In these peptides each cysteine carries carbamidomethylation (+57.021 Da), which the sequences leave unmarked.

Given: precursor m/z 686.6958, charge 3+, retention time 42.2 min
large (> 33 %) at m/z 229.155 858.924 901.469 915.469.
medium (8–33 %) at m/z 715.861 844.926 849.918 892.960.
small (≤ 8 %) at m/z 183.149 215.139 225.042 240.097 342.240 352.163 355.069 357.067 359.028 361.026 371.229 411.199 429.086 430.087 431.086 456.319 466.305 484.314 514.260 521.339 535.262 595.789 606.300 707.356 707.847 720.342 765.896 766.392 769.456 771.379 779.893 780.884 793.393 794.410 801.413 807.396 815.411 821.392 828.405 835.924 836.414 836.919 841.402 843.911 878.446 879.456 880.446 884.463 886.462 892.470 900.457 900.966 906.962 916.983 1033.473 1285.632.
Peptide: RYTNANTPDRLQQASLPL (prob. 99%)
PTMs: none | Calculated monoisotopic mass: 2057.0654 Da | Error: +0.1 ppm | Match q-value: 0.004 | Taxon: Bos taurus | Specificity: one end was not made by the enzyme
Ions assigned:
- 229.16: y2+
- 342.24: y3+
- 352.16: b6-NH3++
- 411.20: b7++
- 535.26: b4+
- 606.30: b5+
- 715.86: b12++
- 720.34: b6+
- 771.38: b13-NH3++
- 779.89: b13++
- 793.39: a7+
- 815.41: b14++
- 821.39: b7+
- 849.92: b15-H2O++
- 858.92: b15++
- 906.96: b16-NH3++
- 915.47: b16++
- 1033.47: b9+
- 1285.63: b11-NH3+

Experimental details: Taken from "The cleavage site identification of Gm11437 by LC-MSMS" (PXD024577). The sample derives from Mus musculus. The study aims to find the cleavage site that produces Famsin, the N-terminal cleavage product of the single-transmembrane protein Gm11437. The N-terminal product was purified from the culture medium of Sf9 insect cells infected with Gm11437-FLAG-His. The protein gel band was digested with different protease combinations and analysed by LC-MS/MS to map its sequence. Sf9 culture medium purified by SP Sepharose and Superdex 200 chromatography, SDS-PAGE with Coomassie stain, in-gel digestion (trypsin, Asp-N+trypsin or trypsin+chymotrypsin), LC-MS/MS on Q Exactive. Experimental condition: strain: Sf9 cells; material: purified protein from culture medium (gel band); genotype: expression of mouse Gm11437-FLAG-His; extract: in-gel digestion. The proteins underwent chymotrypsin digestion. Source instrument: Q Exactive.